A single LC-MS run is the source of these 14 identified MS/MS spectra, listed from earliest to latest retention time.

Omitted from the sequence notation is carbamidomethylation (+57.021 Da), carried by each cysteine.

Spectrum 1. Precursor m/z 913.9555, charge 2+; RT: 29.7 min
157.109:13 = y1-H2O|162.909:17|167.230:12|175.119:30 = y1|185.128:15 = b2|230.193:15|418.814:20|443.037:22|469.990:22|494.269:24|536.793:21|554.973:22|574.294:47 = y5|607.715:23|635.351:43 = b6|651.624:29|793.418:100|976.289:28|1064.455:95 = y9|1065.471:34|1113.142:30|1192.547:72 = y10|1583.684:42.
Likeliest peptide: ALEAHLKPYDDGVQDR
Assignment confidence: 0.90
Lower-ranked matches: none close

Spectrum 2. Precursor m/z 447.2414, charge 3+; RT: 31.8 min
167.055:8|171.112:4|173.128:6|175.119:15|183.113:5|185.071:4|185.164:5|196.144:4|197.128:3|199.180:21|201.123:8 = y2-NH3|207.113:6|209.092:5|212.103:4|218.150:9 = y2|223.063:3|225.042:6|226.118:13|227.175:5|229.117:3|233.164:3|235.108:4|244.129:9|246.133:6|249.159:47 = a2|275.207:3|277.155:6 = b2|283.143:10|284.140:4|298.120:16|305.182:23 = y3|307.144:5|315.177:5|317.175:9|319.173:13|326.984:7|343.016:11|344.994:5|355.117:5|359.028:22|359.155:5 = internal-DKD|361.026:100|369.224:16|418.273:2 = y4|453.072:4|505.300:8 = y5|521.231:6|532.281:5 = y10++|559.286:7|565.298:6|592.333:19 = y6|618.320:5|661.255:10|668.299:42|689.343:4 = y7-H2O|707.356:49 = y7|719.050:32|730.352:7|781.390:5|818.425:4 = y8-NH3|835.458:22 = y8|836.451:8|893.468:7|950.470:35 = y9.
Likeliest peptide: YLLDKDSSISAK
Assignment confidence: 0.99
Lower-ranked matches: none close

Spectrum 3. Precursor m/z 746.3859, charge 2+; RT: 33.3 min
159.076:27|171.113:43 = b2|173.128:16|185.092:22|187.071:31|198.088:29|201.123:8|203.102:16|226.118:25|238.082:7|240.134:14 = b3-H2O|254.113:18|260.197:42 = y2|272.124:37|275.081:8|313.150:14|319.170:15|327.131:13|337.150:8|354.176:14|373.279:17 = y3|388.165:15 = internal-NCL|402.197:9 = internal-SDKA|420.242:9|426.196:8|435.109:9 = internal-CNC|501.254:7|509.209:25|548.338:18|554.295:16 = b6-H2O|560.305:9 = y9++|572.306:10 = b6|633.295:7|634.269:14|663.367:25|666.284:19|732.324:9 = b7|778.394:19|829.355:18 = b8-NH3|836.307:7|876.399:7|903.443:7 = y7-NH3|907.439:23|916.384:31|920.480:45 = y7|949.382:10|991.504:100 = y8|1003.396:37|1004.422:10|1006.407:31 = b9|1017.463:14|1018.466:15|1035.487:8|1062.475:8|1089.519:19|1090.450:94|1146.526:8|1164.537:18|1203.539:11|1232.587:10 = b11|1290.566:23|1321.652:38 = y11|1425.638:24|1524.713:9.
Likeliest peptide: AVSDKACNCLLLK
Assignment confidence: 0.99
Lower-ranked matches: none close
Probable second peptide in the scan: GTGEVNGTVNFEQEDDKSSVK, charge 3, m/z 747.35; its peaks: 159.076 [b2]; 420.242 [y4]; 548.338 [y5]; 663.367 [y6]; 778.394 [y7]; 907.439 [y8]; 1164.537 [y10]; 1524.713 [y13]

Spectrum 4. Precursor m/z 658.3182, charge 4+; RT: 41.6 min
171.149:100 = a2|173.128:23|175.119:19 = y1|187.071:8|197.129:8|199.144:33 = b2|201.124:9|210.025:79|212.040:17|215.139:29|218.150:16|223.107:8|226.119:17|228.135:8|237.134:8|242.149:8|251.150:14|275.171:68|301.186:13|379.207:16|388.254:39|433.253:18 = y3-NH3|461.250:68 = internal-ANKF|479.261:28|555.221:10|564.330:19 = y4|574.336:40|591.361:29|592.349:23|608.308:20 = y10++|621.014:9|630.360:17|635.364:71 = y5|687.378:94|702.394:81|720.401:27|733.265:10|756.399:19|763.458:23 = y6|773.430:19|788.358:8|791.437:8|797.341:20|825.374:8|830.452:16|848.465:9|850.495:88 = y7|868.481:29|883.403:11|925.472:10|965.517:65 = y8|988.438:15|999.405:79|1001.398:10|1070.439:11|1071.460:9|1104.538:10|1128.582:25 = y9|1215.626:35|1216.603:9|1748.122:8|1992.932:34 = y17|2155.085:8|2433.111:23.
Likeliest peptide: VVSTGGHDLESGEFSYDSKANKFR
Assignment confidence: 0.90
Lower-ranked matches: none close

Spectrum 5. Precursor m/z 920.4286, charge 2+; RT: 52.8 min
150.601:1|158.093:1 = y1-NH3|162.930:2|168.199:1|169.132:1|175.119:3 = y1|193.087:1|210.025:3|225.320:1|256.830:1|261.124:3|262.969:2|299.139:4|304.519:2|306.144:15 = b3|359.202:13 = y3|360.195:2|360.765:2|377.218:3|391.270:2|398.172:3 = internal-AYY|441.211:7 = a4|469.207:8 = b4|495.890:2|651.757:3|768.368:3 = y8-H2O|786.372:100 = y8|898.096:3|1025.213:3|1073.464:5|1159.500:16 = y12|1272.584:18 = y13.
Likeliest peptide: AAYYVISGNDPGSGEPSR
Assignment confidence: 0.90
Lower-ranked matches: none close

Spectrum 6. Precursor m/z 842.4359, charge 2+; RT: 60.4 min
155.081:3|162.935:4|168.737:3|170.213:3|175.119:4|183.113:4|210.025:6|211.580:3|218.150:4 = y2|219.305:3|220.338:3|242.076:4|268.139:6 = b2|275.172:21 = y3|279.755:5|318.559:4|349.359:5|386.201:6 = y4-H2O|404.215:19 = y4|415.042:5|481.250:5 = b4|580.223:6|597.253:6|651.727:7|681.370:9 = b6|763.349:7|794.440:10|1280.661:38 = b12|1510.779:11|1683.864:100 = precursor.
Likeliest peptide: [Gln->pyro-Glu]-QRVNSLIQSGVDEGAK
Assignment confidence: 0.90
Lower-ranked matches: none close

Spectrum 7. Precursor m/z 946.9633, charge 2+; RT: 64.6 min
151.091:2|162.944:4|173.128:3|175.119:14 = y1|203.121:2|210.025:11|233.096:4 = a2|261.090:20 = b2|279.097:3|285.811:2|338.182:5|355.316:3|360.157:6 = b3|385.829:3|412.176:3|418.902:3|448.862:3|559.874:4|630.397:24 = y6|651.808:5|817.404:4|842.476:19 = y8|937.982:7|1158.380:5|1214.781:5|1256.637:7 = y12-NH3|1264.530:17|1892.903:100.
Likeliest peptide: MEVMETSSRPDLTGALR
Assignment confidence: 0.90
Lower-ranked matches: none close

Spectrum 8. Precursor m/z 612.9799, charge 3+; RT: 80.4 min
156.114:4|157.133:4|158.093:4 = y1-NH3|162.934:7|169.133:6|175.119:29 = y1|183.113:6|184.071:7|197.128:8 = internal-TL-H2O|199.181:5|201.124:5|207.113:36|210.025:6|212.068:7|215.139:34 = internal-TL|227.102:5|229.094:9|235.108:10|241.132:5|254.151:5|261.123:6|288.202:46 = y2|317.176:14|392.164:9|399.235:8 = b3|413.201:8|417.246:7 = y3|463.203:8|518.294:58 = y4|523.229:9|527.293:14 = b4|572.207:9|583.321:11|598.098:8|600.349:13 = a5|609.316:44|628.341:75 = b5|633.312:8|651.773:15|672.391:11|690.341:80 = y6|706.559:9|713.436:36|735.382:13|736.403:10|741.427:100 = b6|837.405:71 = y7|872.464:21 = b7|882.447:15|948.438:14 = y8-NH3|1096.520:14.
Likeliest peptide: REIQTLMQFGDTEIR
Assignment confidence: 0.99
Lower-ranked matches: none close

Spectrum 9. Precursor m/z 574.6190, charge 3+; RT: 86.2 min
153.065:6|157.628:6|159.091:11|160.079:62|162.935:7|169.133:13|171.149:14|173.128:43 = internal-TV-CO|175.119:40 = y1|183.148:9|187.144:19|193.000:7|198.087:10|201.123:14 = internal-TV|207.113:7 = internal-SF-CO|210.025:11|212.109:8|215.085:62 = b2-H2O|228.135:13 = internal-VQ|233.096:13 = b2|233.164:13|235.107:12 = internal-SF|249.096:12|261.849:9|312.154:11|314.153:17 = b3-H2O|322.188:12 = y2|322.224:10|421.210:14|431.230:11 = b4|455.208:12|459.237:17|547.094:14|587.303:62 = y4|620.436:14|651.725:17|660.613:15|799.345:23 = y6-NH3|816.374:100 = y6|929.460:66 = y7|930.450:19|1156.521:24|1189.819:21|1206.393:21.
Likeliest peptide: MTVVQSFINDQHFR
Assignment confidence: 0.99
Lower-ranked matches: none close

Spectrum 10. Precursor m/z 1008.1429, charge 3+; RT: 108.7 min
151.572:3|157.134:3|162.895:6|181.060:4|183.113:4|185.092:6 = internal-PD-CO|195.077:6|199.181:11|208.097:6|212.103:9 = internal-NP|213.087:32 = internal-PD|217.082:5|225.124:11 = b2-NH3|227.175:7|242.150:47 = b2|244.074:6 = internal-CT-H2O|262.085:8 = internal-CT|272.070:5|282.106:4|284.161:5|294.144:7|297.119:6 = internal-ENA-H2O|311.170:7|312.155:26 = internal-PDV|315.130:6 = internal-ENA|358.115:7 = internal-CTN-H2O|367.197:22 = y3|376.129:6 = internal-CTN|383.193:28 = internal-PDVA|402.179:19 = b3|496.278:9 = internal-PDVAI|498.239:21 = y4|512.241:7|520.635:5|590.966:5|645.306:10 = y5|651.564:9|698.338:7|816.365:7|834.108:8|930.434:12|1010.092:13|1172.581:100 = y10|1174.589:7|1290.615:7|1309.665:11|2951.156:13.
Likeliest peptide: LQCTNPDVAIENASAEHPVTMVFMGYK
Assignment confidence: 0.90
Lower-ranked matches: none close

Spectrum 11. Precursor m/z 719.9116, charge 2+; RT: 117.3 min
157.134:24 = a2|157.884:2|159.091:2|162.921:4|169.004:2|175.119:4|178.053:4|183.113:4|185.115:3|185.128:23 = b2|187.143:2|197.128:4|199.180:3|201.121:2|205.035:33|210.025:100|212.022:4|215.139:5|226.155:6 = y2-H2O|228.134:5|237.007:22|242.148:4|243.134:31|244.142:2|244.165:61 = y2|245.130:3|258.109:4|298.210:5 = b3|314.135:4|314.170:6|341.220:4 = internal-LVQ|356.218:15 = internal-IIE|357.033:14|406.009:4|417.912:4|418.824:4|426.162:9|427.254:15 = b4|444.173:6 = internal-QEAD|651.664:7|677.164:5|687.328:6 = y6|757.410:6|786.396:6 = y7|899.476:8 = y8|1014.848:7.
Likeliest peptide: AIIELLVQEADPK
Assignment confidence: 0.99
Lower-ranked matches: none close

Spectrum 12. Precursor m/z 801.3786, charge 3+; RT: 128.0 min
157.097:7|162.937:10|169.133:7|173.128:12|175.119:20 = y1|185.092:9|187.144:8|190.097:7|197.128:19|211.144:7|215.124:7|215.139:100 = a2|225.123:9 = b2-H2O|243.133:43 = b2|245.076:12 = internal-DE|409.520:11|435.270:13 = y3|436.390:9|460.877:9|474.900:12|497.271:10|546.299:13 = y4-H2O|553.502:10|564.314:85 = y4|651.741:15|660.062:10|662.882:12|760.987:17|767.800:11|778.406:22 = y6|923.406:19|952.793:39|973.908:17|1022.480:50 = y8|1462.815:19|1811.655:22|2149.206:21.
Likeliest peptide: ELLTTMGDRFTDEDVDELFR
Assignment confidence: 0.90
Lower-ranked matches: none close

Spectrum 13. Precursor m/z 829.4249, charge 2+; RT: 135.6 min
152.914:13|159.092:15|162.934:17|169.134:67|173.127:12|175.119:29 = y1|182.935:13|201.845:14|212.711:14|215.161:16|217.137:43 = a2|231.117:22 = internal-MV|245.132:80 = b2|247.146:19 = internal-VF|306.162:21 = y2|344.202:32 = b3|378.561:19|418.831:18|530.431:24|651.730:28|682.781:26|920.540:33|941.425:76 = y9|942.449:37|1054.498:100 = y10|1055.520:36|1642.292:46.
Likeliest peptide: IMVFIIGGASFSEMR
Assignment confidence: 0.90
Lower-ranked matches: none close

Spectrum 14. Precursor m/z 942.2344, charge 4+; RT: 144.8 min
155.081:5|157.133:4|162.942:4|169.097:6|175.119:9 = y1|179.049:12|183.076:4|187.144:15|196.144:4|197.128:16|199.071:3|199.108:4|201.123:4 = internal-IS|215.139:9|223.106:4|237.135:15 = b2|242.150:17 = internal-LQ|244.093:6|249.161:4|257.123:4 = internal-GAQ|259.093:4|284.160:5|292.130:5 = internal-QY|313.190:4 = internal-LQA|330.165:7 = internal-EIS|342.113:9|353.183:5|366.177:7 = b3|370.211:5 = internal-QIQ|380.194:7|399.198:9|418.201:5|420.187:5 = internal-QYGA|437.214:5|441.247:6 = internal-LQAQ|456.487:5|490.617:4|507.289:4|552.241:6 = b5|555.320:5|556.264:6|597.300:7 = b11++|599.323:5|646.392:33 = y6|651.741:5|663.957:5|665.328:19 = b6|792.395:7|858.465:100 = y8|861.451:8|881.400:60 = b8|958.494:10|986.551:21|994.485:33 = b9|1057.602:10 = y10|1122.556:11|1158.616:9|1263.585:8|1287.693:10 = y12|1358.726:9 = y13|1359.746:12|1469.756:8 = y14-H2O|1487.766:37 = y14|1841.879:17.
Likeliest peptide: VHEGEISELQAQIQYGAQIAIEAETAKPDLSSALR
Assignment confidence: 0.90
Lower-ranked matches: none close

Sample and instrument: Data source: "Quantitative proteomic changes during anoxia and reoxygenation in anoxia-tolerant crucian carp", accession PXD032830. The proteins were cleaved with trypsin. Acquisition instrument: Q Exactive.